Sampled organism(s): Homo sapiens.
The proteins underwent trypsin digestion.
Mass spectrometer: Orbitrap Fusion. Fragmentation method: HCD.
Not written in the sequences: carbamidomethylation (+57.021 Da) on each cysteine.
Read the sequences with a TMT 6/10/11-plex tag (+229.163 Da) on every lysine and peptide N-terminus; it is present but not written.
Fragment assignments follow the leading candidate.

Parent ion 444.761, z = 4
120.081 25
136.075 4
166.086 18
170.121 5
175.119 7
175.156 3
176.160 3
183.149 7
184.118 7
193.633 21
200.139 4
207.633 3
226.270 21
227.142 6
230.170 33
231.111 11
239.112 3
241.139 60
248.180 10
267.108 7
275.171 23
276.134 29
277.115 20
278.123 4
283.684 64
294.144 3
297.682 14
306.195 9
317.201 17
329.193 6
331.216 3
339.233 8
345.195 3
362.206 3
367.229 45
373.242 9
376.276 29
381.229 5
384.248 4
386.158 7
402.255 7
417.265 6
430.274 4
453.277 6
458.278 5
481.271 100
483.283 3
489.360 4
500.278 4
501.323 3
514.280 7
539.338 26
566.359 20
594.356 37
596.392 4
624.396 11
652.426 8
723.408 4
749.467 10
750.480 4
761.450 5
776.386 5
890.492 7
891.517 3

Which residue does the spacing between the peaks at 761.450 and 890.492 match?
Gap: 129.042 | Match: glutamate (E) | Residue mass: 129.043

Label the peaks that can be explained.
imm(Y) 136.075 | whole tag 230.170 | b1 317.201 | y1 376.276 | b5 2+ 381.229 | b7 2+ 514.280 | y2 539.338 | a4 596.392 | b4 624.396 | y3 652.426 | y4 749.467 | b5 761.450 | b6 890.492

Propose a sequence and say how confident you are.
SPPLHEHPLYK
How sure: 0.99